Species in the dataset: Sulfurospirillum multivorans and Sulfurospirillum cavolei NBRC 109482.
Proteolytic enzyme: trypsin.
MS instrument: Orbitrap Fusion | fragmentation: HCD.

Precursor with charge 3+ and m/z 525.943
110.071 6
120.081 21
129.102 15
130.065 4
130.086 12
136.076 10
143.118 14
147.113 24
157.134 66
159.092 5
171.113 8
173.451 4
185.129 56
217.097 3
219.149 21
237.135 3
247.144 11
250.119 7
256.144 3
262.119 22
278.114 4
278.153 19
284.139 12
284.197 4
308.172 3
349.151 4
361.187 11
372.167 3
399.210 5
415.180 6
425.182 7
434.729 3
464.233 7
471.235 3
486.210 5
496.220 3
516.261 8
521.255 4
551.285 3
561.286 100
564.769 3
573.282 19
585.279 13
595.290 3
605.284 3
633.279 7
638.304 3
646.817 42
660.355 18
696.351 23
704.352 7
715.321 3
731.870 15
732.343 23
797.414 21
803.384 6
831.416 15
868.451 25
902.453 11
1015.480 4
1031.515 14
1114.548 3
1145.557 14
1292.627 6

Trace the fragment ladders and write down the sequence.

Taking the precursor at m/z 525.943 with its charge of 3+, we get a neutral mass of 1574.807 Da.

y series, C-terminal end first, starting from the mass of water plus a proton (19.018):
y1 147.113: +128.095 = K
y2 278.153: +131.040 = M
y3 464.233: +186.080 = W
y4 561.286: +97.053 = P
y5 660.355: +99.069 = V
y6 797.414: +137.059 = H
y7 868.451: +71.037 = A
y8 1031.515: +163.064 = Y
y9 1145.557: +114.042 = N
y10 1292.627: +147.070 = F
Last y ion to whole peptide (MH+): 283.19 = a gap of unknown composition

Reading from the N-terminal end, the b series starts at a proton (1.007):
b2 185.129: +184.122 = maybe A + L/I; order not shown
b3 284.197: +99.068 = V

These steps get as far as <184.122>VFNYAHVPWMK, leaving the gaps open.

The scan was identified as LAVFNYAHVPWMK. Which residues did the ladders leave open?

LA weighs 184.121, for the gap of 184.122.
Total: 1574.807 Da calculated, 1574.807 Da from the precursor.

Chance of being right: 0.99
What each peak is:
* 561.286 = y(4)
* 157.134 = a(2)
* 185.129 = b(2)
* 646.817 = y(10)(2+)
* 868.451 = y(7)
* 147.113 = y(1)
* 696.351 = y(11)(2+)
* 262.119 = internal FN
* 120.081 = Imm-F
* 797.414 = y(6)
* 219.149 = internal VF-CO
* 278.153 = y(2)
* 573.282 = y(9)(2+)
* 660.355 = y(5)
* 731.870 = y(12)(2+)
* 129.102 = y(1)-H2O
* 1145.557 = y(9)
* 143.118 = internal AV-CO
* 1031.515 = y(8)
* 284.139 = internal PW
* 130.086 = y(1)-NH3
* 247.144 = internal VF
* 361.187 = internal VFN
* 136.076 = Imm-Y
* 171.113 = internal AV
* 516.261 = y(8)(2+)
* 425.182 = internal FNY
* 250.119 = internal NY-CO
* 464.233 = y(3)
* 415.180 = internal PWM
* 110.071 = Imm-H
* 1292.627 = y(10)
* 486.210 = internal NYAH
* 159.092 = Imm-W
* 399.210 = y(6)(2+)
* 278.114 = internal NY
* 284.197 = b(3)
* 349.151 = internal NYA
* 471.235 = internal YAHV
* 256.144 = internal PW-CO
* 308.172 = internal AHV
* 434.729 = y(7)(2+)
* 564.769 = y(9)-NH3(2+)
* 372.167 = internal YAH
* 237.135 = internal HV
* 496.220 = internal FNYA
* 638.304 = y(10)-NH3(2+)